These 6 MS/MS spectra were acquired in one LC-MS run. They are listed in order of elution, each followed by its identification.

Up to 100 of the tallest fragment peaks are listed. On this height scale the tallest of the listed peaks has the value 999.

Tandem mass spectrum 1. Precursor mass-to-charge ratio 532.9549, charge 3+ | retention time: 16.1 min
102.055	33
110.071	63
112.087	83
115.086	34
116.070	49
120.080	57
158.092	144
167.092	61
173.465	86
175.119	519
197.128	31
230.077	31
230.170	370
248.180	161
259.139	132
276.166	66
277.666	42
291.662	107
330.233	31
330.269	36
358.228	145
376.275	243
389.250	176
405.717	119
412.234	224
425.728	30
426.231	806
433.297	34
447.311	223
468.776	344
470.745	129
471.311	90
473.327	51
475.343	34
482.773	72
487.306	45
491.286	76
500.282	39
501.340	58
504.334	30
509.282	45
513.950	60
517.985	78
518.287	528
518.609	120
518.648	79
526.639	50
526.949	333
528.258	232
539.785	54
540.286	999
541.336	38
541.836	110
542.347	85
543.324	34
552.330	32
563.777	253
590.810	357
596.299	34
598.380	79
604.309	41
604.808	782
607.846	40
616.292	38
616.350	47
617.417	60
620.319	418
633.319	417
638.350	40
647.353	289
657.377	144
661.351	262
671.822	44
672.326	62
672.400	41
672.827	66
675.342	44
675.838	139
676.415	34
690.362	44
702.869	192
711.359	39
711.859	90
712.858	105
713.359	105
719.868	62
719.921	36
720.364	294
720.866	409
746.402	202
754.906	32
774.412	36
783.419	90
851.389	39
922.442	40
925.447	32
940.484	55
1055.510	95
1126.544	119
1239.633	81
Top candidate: [TMT6plex]-QLADH[Carbamidomethyl]IDEITR
Match probability: 90%
Bond coverage: 10 of 10; Protein's organism: Chaetomium thermophilum; Precursor neutral mass: 1595.843 Da
Peak annotations: {"b7++": 540.286, "b5++": 426.231, "b8++": 604.808, "y4": 518.287, "y1": 175.119, "y10++": 620.319, "y5": 633.319, "tag ion": 230.170, "precursor-H2O+++": 526.949, "b9++": 661.351, "y9++": 563.777, "y8++": 528.258, "y6": 746.402, "b10-H2O++": 702.869, "y3": 389.250, "b1": 358.228, "b4": 657.377, "y1-NH3": 158.092, "y2-NH3": 259.139, "y7++": 470.745, "y9": 1126.544, "y8": 1055.510, "b2": 471.311, "b3": 542.347, "imm(R-NH3)": 112.087, "y10": 1239.633, "b6++": 482.773, "y2": 276.166, "imm(H)": 110.071, "y7": 940.484, "y4-H2O": 500.282, "y5-NH3": 616.292, "b8-NH3++": 596.299, "imm(E)": 102.055, "a1": 330.233}

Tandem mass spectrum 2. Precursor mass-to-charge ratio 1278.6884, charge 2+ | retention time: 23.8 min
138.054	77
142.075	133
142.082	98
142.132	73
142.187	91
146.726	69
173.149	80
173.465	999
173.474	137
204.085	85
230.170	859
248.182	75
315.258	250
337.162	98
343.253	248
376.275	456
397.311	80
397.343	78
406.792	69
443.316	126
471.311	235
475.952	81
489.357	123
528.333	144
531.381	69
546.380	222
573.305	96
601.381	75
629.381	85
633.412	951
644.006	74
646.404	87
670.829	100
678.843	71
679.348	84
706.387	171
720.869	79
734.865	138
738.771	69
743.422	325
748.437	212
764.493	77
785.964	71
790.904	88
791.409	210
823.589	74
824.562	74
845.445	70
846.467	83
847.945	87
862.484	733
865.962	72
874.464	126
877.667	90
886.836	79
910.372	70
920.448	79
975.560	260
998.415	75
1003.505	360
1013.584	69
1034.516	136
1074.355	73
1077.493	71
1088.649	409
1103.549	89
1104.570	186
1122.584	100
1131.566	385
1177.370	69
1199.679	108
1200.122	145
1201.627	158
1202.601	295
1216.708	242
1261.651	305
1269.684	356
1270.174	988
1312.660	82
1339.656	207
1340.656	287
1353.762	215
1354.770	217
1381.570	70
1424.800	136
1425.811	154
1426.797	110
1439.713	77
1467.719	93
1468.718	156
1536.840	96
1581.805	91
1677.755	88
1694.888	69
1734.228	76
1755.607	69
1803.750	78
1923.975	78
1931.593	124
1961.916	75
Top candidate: [TMT6plex]-LQGTNMEQAHQLINDSGLK[TMT6plex] with an M+1 precursor
Match probability: 99%
Bond coverage: 18 of 18; Protein's organism: Chaetomium thermophilum; Precursor neutral mass: 2555.362 Da (M+1 peak)
Peak annotations: {"y4": 633.412, "tag ion": 230.170, "y6": 862.484, "y1": 376.275, "y8": 1088.649, "b8": 1131.566, "b7": 1003.505, "b5": 743.422, "b9": 1202.601, "b10 13C": 1340.656, "y7": 975.560, "a1": 315.258, "b1": 343.253, "y9": 1216.708, "b2": 471.311, "y3": 546.380, "y10 13C": 1354.770, "y10": 1353.762, "y5": 748.437, "b12++ 13C": 791.409, "b10": 1339.656, "b11 13C": 1468.718, "y11 13C": 1425.811, "b3": 528.333, "y11": 1424.800, "y17-NH3++": 1034.516, "a2": 443.316, "b6": 874.464, "y2": 489.357, "y9-NH3": 1199.679, "internal QAH": 337.162, "b11": 1467.719, "b12++": 790.904, "b4": 629.381, "a6": 846.467, "a11": 1439.713}

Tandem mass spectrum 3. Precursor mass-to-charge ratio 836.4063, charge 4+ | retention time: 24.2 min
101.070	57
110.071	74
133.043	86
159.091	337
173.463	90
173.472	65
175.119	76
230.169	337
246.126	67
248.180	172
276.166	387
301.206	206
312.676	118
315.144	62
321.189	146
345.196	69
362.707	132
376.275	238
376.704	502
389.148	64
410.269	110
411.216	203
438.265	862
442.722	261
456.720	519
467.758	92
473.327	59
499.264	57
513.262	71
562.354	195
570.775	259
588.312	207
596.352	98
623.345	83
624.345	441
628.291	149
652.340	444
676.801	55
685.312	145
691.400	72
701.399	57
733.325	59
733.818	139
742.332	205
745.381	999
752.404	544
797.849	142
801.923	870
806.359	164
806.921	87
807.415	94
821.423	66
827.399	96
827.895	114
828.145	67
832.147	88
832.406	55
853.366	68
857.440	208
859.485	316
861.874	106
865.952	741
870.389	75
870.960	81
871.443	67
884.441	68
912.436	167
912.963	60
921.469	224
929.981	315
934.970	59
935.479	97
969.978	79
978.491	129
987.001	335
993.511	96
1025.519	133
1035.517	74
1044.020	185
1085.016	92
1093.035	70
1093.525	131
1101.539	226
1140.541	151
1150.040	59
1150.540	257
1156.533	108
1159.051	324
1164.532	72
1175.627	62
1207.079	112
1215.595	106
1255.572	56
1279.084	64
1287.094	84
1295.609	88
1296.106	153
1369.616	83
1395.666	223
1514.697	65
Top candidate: [TMT6plex]-AHWQC[Carbamidomethyl]LDN[Deamidated]NNQQLWQC[Carbamidomethyl]RPAEWK[TMT6plex] with an M+1 precursor
Match probability: 90%
Bond coverage: 19 of 21; Protein's organism: Chaetomium thermophilum; Precursor neutral mass: 3341.596 Da (M+1 peak)
Peak annotations: {"y9++": 745.381, "y10++": 801.923, "b2": 438.265, "y11++": 865.952, "b4": 752.404, "b5++": 456.720, "b4++": 376.704, "y8++": 652.340, "b3": 624.345, "tag ion": 230.169, "imm(W)": 159.091, "y13++": 987.001, "y16++": 1159.051, "y5": 859.485, "y12++": 929.981, "b7++": 570.775, "y16-NH3++": 1150.540, "y1": 376.275, "y15++": 1101.539, "y12-NH3++": 921.469, "y11-NH3++": 857.440, "y7++": 588.312, "b1": 301.206, "b10++": 742.332, "y2": 562.354, "y14++": 1044.020, "b5": 912.436, "b11++": 806.359, "y18++ 13C": 1296.106, "b7": 1140.541, "b8++": 628.291, "b9++": 685.312, "b11-NH3++": 797.849, "b10-NH3++": 733.818, "b6": 1025.519, "y13-NH3++": 978.491, "b3++": 312.676, "y17-NH3++": 1207.079, "a2": 410.269, "b12-NH3++": 861.874, "y17++": 1215.595, "a3": 596.352, "y18++": 1295.609, "imm(C(cam))": 133.043, "y18-NH3++": 1287.094, "b9": 1369.616, "b12++": 870.389, "y14-NH3++": 1035.517, "imm(H)": 110.071, "y3": 691.400, "b6++": 513.262, "a5": 884.441, "internal C[Carbamidomethyl]LD": 389.148, "y7": 1175.627, "internal WQ": 315.144, "b10-H2O++": 733.325, "y16-H2O++": 1150.040, "imm(Q)": 101.070, "b8": 1255.572, "b9-NH3++": 676.801}

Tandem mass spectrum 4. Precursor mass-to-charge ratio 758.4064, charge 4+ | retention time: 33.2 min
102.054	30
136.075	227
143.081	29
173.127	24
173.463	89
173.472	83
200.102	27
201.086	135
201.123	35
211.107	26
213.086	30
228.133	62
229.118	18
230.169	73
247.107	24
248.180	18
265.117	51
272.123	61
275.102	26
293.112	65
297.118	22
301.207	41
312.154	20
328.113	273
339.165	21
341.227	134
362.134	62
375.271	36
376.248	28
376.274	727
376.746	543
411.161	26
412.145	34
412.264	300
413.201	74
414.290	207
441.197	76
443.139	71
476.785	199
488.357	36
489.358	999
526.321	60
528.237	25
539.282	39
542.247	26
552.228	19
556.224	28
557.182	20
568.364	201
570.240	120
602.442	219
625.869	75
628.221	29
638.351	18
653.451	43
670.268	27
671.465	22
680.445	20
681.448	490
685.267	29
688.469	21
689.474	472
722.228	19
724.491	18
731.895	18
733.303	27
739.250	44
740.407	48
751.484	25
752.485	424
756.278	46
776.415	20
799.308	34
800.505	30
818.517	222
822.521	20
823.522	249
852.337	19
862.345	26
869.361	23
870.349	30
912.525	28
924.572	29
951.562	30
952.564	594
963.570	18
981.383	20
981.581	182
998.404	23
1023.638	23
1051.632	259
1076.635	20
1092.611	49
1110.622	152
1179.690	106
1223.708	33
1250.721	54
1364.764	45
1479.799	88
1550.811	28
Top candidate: [TMT6plex]-ALPGLAAEVQANDPDDIEYESLLK[TMT6plex] with an M+1 precursor
Match probability: 99%
Bond coverage: 20 of 23; Protein's organism: Chaetomium thermophilum; Precursor neutral mass: 3029.596 Da (M+1 peak)
Peak annotations: {"y2": 489.358, "y1": 376.274, "b8": 952.564, "b5": 681.448, "y4": 689.474, "b6": 752.485, "internal DPD": 328.113, "b9": 1051.632, "b7": 823.522, "imm(Y)": 136.075, "y5": 818.517, "y3": 602.442, "b2": 414.290, "b4": 568.364, "y6": 981.581, "y7": 1110.622, "internal AE": 201.086, "internal PDDIE": 570.240, "b10": 1179.690, "b13": 1479.799, "internal PDDI": 441.197, "tag ion": 230.169, "internal DPDD": 443.139, "internal EY": 293.112, "internal VQ": 228.133, "internal AAE": 272.123, "b11": 1250.721, "internal EY-CO": 265.117, "y7-H2O": 1092.611, "b12": 1364.764, "a5": 653.451, "b1": 301.207, "internal PGLAAE": 539.282, "internal SL": 201.123, "y8": 1223.708, "y5-H2O": 800.505, "imm(E)": 102.054, "internal DP": 213.086, "internal AA": 143.081, "a8": 924.572, "y11": 1550.811, "internal PDDIEY": 733.303, "internal QA": 200.102, "internal EV-H2O": 211.107, "internal EY-H2O": 275.102, "internal SL-CO": 173.127, "a9": 1023.638, "y4-H2O": 671.465, "y6-H2O": 963.570, "a6": 724.491, "internal EV": 229.118}

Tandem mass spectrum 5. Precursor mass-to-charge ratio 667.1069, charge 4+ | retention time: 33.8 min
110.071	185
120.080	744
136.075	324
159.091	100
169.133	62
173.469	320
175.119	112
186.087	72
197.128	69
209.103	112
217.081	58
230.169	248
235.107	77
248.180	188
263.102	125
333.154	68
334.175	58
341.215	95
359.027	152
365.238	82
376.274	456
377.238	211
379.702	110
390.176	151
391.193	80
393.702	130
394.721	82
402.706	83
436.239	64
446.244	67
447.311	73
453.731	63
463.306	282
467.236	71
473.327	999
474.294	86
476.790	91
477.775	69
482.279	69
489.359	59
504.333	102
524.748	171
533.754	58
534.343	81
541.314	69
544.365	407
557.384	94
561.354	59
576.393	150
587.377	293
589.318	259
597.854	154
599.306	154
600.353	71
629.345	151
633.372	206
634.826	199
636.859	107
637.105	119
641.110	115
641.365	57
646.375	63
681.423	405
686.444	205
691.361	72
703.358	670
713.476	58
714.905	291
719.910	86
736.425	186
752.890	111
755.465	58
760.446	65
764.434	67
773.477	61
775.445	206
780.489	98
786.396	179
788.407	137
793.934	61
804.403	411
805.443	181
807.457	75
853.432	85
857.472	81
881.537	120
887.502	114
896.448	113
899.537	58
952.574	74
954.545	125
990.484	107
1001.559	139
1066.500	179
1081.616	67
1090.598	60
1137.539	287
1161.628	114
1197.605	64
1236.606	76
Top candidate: [TMT6plex]-FPDNTFDAVYAIEATVHAPK[TMT6plex] with an M+1 precursor
Match probability: 99%
Bond coverage: 19 of 19; Protein's organism: Chaetomium thermophilum; Precursor neutral mass: 2664.398 Da (M+1 peak)
Peak annotations: {"y2": 473.327, "imm(F)": 120.080, "b4": 703.358, "y1": 376.274, "b5": 804.403, "y3": 544.365, "y4": 681.423, "imm(Y)": 136.075, "y11++": 714.905, "b8": 1137.539, "b3": 589.318, "tag ion": 230.169, "b1": 377.238, "y10++": 633.372, "imm(H)": 110.071, "b7": 1066.500, "b5-H2O": 786.396, "y9++": 597.854, "internal FD": 263.102, "y6": 881.537, "internal HA": 209.103, "y5": 780.489, "y4++": 341.215, "y7++": 476.790, "b2": 474.294, "y14++": 857.472, "internal YA": 235.107, "b9": 1236.606, "y7": 952.574, "y8++": 541.314, "y12++": 764.434, "y8": 1081.616, "internal AVY": 334.175}

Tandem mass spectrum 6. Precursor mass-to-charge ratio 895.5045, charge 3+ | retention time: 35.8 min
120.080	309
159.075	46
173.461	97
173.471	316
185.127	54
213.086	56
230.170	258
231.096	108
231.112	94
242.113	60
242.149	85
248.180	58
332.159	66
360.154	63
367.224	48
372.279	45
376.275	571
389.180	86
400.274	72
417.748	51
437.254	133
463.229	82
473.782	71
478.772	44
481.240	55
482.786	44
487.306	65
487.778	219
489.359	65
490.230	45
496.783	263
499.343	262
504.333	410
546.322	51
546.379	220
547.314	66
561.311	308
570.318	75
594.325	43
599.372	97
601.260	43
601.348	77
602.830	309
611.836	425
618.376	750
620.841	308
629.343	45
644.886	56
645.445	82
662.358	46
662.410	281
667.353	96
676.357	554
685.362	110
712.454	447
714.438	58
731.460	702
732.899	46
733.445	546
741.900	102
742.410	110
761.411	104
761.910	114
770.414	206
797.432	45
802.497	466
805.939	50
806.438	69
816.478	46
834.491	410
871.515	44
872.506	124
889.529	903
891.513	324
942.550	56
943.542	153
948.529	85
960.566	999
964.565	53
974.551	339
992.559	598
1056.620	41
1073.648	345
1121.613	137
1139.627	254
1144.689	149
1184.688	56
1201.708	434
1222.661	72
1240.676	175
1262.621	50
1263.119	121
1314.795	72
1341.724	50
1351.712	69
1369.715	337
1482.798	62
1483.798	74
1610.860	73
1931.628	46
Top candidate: [TMT6plex]-GIVYATGTFTEIGAIASALNQK[TMT6plex] with an M+1 precursor
Match probability: 99%
Bond coverage: 20 of 21; Protein's organism: Chaetomium thermophilum; Precursor neutral mass: 2683.492 Da (M+1 peak)
Peak annotations: {"y7": 960.566, "y6": 889.529, "y3": 618.376, "y4": 731.460, "b8": 992.559, "y1": 376.275, "b5": 733.445, "y5": 802.497, "y10": 1201.708, "b6": 834.491, "y2": 504.333, "y8": 1073.648, "b8-H2O": 974.551, "b11": 1369.715, "b7": 891.513, "imm(F)": 120.080, "b4": 662.410, "b3": 499.343, "tag ion": 230.170, "b9": 1139.627, "b10": 1240.676, "y7-NH3": 943.542, "y9": 1144.689, "b9-H2O": 1121.613, "y6-NH3": 872.506, "internal TE": 231.096, "internal IGA": 242.149, "b12 13C": 1483.798, "b14": 1610.860, "b10-H2O": 1222.661, "b2": 400.274, "y11": 1314.795, "b11-H2O": 1351.712, "y2-NH3": 487.306, "b12": 1482.798, "y4-NH3": 714.438, "y10-NH3": 1184.688, "y7-H2O": 942.550, "internal TE-H2O": 213.086, "internal AI": 185.127, "a8": 964.565, "a11": 1341.724, "b6-H2O": 816.478, "internal TG": 159.075, "a2": 372.279, "y6-H2O": 871.515, "y8-NH3": 1056.620}

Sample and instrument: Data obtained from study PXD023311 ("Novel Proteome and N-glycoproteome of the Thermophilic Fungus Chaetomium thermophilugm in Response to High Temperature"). Species: Thermochaetoides thermophila. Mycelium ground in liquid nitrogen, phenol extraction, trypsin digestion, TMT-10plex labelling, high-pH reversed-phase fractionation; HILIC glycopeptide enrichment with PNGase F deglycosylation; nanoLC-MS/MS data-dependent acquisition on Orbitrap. Experimental condition: strain: CGMCC 3.17990; material: mycelium; medium: CCM medium; time: 3 days growth; temperature: 30, 50 and 55 °C mixed in one TMT set; fraction: 8. Digestion protease: trypsin. The instrument was Q Exactive Plus, and the fragmentation method was HCD.